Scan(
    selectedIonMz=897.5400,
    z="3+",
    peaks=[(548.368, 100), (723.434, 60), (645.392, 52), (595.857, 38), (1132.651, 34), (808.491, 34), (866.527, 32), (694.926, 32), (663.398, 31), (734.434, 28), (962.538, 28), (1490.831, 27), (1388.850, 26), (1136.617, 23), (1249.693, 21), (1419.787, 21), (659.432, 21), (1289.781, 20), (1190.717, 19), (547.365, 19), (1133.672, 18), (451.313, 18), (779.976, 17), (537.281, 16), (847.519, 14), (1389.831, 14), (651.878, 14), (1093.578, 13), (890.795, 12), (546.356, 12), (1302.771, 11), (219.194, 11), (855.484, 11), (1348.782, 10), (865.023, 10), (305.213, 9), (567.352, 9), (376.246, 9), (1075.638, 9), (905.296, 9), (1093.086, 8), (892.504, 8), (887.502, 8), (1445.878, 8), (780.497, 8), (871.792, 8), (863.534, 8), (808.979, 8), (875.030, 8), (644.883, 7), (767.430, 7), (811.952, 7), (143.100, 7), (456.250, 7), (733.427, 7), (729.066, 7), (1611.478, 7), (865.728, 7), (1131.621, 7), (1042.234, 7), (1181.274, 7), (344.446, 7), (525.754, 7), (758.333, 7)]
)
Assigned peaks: y_1 = 451.31, y_2 = 548.37, y_3 = 663.40, y_4 = 734.43, y_5 = 847.52, y_6 = 962.54, y_7 = 1075.64, y_8 = 1132.65, y_10 = 1302.77, y_10++ = 651.88, b_5 = 866.53, b_8 = 1133.67, b_9 = 1190.72, b_10 = 1289.78, b_11 = 1388.85, b_12 = 1445.88, y_3-H2O = 645.39, tag ion = 305.21
Rank 1: (itraq8)-YITLAPVAGVVGLGLN(deam)LADPK(itraq8) (99%)
Chemical formula: C111[13C]14H208N28[15N]2O34; Theoretical neutral mass: 2689.5880 Da; Precursor mass error: +3.8 ppm; Intensity explained: 43%; Cleavages seen: 14 of 20; From protein: Acyl-CoA dehydrogenase/oxidase N-terminal domain-containing protein (PTTT1_LOCUS48436, A0A8J9SFM7); Residues: 222-242; Species: Phaeodactylum tricornutum; Stretches of unproven order: Y1-A5, P6-A8

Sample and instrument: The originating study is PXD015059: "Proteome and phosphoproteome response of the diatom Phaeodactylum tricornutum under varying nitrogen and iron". The sample was prepared from Phaeodactylum tricornutum. Sample conditions: material: cells. Peptides were produced with trypsin as the protease. The instrument in this experiment was LTQ Orbitrap Velos.